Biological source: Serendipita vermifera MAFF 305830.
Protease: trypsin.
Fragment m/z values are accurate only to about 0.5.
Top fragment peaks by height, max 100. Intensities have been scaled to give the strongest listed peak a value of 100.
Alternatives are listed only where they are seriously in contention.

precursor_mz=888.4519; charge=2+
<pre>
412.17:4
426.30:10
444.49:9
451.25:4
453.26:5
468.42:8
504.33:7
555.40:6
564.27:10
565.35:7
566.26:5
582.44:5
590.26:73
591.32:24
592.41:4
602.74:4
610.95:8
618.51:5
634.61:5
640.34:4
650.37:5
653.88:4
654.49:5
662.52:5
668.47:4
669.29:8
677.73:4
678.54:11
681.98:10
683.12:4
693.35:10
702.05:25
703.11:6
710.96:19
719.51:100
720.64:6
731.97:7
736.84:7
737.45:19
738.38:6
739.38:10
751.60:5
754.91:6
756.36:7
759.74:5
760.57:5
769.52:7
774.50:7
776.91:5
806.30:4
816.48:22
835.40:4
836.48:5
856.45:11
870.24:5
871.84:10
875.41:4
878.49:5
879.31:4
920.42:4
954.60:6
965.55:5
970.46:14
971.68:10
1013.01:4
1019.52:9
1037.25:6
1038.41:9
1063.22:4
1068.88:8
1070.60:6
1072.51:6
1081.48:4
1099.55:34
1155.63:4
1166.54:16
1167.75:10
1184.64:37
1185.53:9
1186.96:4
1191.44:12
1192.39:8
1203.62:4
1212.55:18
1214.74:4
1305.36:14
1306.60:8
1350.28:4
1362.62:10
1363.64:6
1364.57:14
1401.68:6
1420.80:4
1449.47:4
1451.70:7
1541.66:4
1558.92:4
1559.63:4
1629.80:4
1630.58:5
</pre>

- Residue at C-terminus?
  The residue is lysine (K).

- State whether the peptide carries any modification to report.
  Yes, list cyclisation to pyroglutamate on the N-terminus.

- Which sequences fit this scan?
  (pyro)-QNLPQLENSTIEHAAK
How sure: almost certain
Also possible: none found

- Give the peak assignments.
  426.30 [y4] | 555.40 [y5] | 668.47 [y6] | 769.52 [y7] | 856.45 [y8] | 970.46 [y9] | 1099.55 [y10] | 1212.55 [y11] | 719.51 [y13(2+)] | 564.27 [b5] | 920.42 [b8] | 1629.80 [b15] | 650.37 [y6-H2O] | 1081.48 [y10-H2O] | 1420.80 [y13-NH3] | 1203.62 [b11-H2O] | 1541.66 [b14-NH3]

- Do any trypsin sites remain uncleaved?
  It has none.

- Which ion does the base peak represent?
  The peak at m/z 719.51 belongs to y13(2+), i.e. the last 13 residues (PQLENSTIEHAAK), charge 2+.

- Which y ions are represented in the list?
  y4, y5, y6, y7, y8, y9, y10, y11 and y13.